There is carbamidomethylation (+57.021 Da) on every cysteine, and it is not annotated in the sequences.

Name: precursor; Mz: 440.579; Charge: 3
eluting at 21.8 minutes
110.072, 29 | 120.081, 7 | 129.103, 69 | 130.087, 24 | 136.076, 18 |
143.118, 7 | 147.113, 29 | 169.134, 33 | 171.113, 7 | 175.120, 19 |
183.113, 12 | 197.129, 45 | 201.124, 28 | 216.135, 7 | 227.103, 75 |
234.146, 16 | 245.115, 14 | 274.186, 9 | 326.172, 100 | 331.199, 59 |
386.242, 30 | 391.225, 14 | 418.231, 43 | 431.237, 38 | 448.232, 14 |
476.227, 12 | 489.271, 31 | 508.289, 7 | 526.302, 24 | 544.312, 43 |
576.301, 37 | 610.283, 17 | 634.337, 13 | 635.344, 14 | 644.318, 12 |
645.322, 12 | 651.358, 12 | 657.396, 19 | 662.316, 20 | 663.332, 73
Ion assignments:
- 129.103: y1-H2O
- 130.087: y1-NH3
- 147.113: y1
- 216.135: y2-H2O
- 234.146: y2
- 331.199: y3
- 418.231: y4
- 489.271: y5
- 526.302: b5-H2O
- 544.312: b5
- 576.301: y6
- 645.322: y7-H2O
- 657.396: b6
- 663.332: y7
Sequences that fit:
1. KIQSSLSSASPSK (99%)
Mods: none; Elemental formula: C55H98N16O21; Monoisotopic mass: 1318.7092 Da; Explained intensity: 45%; Source protein: ORC ubiquitin ligase 1 (OBI1, Q5W0B1); Species: Homo sapiens; Residues whose order the peaks leave open: K1-S5

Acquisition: The sample was prepared from Homo sapiens. Peptides were produced with trypsin as the protease. Fragmented by HCD.